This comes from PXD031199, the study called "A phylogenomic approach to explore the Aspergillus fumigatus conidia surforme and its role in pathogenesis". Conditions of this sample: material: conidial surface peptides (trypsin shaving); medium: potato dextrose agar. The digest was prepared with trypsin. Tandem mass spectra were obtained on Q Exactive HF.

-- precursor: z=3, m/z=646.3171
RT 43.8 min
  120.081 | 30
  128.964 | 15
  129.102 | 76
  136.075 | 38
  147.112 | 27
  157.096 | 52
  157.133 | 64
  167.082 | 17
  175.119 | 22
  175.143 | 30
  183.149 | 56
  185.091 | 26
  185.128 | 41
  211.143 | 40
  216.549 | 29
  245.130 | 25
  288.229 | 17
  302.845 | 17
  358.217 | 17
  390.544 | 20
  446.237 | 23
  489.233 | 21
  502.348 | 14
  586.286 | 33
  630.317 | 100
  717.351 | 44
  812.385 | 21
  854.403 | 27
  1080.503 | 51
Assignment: ALSPPLYDPEHSPSPSSR
Reliability: 90%
Molecular formula: C85H129N23O29 | Monoisotopic mass: 1935.9327 Da | Precursor mass error: -1.6 ppm | Explained intensity: 66% | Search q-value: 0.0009 | Precursor neutral mass: 1935.929 Da | Cleavage: one end was not made by the enzyme | Stretches of unproven order: A1-L2, S3-D8, P9-E10, P13-S14, P15-S17
Annotation:
136.075  Imm-Y
157.096  int(SP-CO)
157.133  a2
167.082  int(SP-H2O)
175.119  y1
183.149  int(PL-CO)
185.091  int(SP)
185.128  b2
211.143  int(PL)
446.237  y4
489.233  int(PLYD)
586.286  int(PPLYD)
630.317  y6
717.351  y7
854.403  y8
1080.503  y10